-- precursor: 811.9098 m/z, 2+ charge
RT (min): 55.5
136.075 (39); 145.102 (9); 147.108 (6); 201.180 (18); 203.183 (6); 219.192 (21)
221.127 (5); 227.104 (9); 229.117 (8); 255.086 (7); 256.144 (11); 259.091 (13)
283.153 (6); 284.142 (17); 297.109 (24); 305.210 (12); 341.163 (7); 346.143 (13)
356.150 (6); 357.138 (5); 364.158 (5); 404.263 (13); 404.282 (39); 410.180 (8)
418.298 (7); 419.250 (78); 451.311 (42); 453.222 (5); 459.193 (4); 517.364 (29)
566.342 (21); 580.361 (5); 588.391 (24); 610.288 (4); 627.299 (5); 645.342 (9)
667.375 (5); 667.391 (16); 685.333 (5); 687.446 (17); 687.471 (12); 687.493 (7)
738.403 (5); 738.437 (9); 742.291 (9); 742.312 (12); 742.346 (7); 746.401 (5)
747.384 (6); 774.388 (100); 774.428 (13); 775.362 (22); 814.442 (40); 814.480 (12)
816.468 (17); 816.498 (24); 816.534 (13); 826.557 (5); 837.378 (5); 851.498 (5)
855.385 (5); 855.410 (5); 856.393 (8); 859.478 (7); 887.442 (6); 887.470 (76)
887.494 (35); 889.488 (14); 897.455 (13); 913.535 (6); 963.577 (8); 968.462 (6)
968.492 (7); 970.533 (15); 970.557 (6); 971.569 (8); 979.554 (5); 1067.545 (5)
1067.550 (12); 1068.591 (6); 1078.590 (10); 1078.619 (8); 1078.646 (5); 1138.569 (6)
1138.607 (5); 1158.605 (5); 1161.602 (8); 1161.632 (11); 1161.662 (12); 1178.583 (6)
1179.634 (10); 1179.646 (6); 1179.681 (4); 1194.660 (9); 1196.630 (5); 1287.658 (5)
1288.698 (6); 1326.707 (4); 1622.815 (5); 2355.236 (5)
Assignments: y2 = 297.109 | b1 = 404.282 | b2 = 517.364 | b3 = 588.391 | b4 = 687.471 | b5 = 816.498 | b6 = 963.577 | b7 = 1078.619 | b8 = 1179.646 | b9 = 1326.707 | b8-H2O = 1161.632 | precursor = 1622.815 | immonium Y = 136.075 | cleaved tag = 305.210
Proposed sequence: (+304.21)-VIAVEFDTFYD
Conf.: very strong
Alternative assignments: none found
PTMs: an iTRAQ 8-plex tag on the N-terminus
Calculated monoisotopic mass: 1621.8182 Da
Precursor mass error: -8.1 ppm
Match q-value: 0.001
Observed mass: 1621.805 Da
Residues the ladder does not order: Y10-D11

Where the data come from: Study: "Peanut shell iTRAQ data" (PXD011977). The sample material stems from Arachis hypogaea. The sample: run type: fraction series; material: shell; extract: high-pH reversed-phase peptide fraction; itraq channels: mixed treatment conditions. The proteins had been digested by trypsin. Data acquired on TripleTOF 5600.